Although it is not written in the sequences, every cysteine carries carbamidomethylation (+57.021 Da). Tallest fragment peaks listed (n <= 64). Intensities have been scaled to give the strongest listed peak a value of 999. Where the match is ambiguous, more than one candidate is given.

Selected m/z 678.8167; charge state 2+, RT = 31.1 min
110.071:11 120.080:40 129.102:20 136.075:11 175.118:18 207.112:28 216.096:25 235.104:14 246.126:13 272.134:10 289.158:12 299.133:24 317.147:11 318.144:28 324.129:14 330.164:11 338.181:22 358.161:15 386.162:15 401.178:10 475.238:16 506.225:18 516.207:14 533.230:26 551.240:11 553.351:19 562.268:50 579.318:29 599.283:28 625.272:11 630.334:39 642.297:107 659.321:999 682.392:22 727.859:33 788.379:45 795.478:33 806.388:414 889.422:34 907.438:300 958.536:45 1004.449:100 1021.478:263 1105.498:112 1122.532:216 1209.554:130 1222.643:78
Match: FSTNTFPSWNR (confidence 99%)
Modifications: none; Chemical formula: C62H85N17O18; Mass error: -5.2 ppm; Explained intensity: 85%; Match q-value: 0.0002; Neutral mass: 1355.619 Da; Order not fixed by the main ion series: none
Ion assignments:
659.32 y5
806.39 y6
907.44 y7
1021.48 y8
1122.53 y9
1209.55 y10
1105.50 y9-NH3
642.30 y5-NH3
1004.45 y8-NH3
562.27 y4
788.38 y6-H2O
120.08 imm. F
889.42 y7-H2O
318.14 b3-H2O
207.11 a2
533.23 b5-H2O
216.10 int(TN)
175.12 y1
475.24 y3
235.10 b2
289.16 y2
330.16 y5(2+)
551.24 b5
272.13 y2-NH3

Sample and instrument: Organism of origin: Polytomella sp. SAG 198.80. Experimental condition: strain: SAG 198.80; material: cells; medium: HAP medium with acetate (1 gC/L); time: exponential growth phase. The enzyme used for digestion was trypsin. The mass spectrometer was Q Exactive HF.